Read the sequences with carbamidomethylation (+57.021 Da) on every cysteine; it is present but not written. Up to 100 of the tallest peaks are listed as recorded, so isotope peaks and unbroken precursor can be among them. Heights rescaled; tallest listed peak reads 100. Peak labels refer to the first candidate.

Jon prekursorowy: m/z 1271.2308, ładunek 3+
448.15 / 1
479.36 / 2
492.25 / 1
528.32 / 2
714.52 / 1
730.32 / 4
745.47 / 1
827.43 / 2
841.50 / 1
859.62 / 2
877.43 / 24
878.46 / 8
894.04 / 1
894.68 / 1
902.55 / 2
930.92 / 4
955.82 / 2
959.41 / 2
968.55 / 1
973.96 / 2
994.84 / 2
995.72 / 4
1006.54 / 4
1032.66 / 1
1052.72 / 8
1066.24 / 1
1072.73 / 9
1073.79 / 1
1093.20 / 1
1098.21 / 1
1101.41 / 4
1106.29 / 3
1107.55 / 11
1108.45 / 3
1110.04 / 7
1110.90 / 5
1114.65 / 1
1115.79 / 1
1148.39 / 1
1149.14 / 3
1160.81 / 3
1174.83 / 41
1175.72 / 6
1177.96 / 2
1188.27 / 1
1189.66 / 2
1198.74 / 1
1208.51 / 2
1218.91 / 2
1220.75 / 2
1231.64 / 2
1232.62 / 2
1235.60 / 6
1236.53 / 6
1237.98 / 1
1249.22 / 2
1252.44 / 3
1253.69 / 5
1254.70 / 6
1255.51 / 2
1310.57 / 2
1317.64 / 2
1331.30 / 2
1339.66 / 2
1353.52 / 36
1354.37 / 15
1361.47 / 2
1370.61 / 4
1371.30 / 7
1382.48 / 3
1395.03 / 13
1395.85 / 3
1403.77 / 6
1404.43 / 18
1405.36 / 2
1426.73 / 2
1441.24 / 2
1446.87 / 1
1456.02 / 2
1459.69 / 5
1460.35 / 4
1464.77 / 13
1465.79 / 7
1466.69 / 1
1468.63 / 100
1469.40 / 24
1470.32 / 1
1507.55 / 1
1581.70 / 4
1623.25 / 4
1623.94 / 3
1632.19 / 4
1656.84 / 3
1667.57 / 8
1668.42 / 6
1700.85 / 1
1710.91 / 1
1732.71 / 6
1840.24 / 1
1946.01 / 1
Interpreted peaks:
mz,ion
877.43,y8
1006.54,y9
1107.55,y10
1254.70,y11
1464.77,y13
1370.61,y23 2+
1456.02,y25 2+
902.55,b8
1072.73,b10
1235.60,b11
1052.72,b18 2+
1110.04,b19 2+
1174.83,b20 2+
1353.52,b23 2+
1403.77,b24 2+
1468.63,b25 2+
1632.19,b28 2+
1667.57,b29 2+
1395.03,b24-H2O 2+
878.46,y8 M+1
1073.79,b10 M+1
1108.45,y10 M+1
1255.51,y11 M+1
1465.79,y13 M+1
Top hit: SETDARELGIYPRELEEDDEPLFTEPETAESDE
Match confidence: 99%
Modified residues: none
Elemental formula: C161H243N39O68
Calculated mass: 3810.6756 Da
Precursor error: -1.3 ppm
Explained intensity: 59%
Protein: Transcription termination/antitermination protein NusA (nusA, P32727)
Species: Bacillus subtilis
Neutral mass: 3810.671 Da
Stretches of unproven order: S1-L8, G9-I10, P12-D18, P21-L22, P26-T28, E30-E33

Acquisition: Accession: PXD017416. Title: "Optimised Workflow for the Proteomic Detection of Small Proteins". The specimen is from Bacillus subtilis subsp. subtilis str. 168. Proteolysis: trypsin. The fragmentation method was CID. Expect fragment mass errors of up to 0.5 m/z.